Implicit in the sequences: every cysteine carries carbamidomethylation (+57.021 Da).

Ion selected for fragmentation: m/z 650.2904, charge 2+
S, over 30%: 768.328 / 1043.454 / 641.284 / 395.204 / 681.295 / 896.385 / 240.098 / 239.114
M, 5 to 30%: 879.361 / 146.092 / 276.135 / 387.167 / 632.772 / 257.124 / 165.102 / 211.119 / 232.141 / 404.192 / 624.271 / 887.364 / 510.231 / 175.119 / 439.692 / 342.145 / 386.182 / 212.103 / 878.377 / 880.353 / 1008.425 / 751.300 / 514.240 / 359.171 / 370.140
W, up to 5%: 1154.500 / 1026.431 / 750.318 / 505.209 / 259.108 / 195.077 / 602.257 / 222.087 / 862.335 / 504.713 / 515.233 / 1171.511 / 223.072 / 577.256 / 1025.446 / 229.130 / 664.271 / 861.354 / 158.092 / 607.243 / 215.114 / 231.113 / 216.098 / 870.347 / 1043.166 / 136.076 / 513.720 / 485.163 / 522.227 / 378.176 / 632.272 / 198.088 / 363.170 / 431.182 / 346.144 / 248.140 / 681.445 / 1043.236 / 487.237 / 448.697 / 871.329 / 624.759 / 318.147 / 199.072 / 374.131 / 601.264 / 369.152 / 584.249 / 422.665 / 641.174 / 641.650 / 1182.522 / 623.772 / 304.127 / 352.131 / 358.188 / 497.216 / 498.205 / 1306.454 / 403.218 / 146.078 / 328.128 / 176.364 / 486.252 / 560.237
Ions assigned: y1 175.119 | y2 232.141 | y3 395.204 | y4 510.231 | y5 624.271 | y6 681.295 | y7 768.328 | y8 896.385 | y8^2+ 448.697 | y9 1043.454 | y9^2+ 522.227 | y10 1171.511 | b2 257.124 | b3 404.192 | y1-NH3 158.092 | y2-NH3 215.114 | y3-NH3 378.176 | y5-NH3 607.243 | y5-NH3^2+ 304.127 | y6-NH3 664.271 | y7-H2O 750.318 | y7-NH3 751.300 | y8-H2O 878.377 | y8-NH3 879.361 | y8-H2O^2+ 439.692 | y9-H2O 1025.446 | y9-NH3 1026.431 | y9-NH3^2+ 513.720 | y10-H2O^2+ 577.256 | b2-H2O 239.114 | b2-NH3 240.098 | b3-H2O 386.182 | b3-NH3 387.167 | b4-H2O 514.240 | b5-NH3 602.257 | b8-H2O 887.364 | a2 229.130 | precursor-H2O^2+ 641.284 | internal QS-H2O 198.088 | internal QS 216.098 | internal QF-CO 248.140 | internal QF 276.135 | internal SGND 374.131 | imm. Y 136.076
Assignment: QQFQSGNDYGR
Certainty: 99%
Other candidates: none
Modified residues: none; Calculated monoisotopic mass: 1298.5640 Da; Intensity explained: 79%; Bond coverage: 10 of 10; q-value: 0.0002; Protein match: Uncharacterized protein (RvY_01002-1, A0A1D1UES0); Residues whose order the peaks leave open: none

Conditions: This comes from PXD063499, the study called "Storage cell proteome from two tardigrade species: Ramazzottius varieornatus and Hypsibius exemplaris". Species listed for the study: Ramazzottius varieornatus and Hypsibius exemplaris. Recorded for this sample: material: storage cells; treatment: starved 48 h. Proteins were digested with trypsin. Note that the data were acquired on Orbitrap Exploris 480 with HCD fragmentation.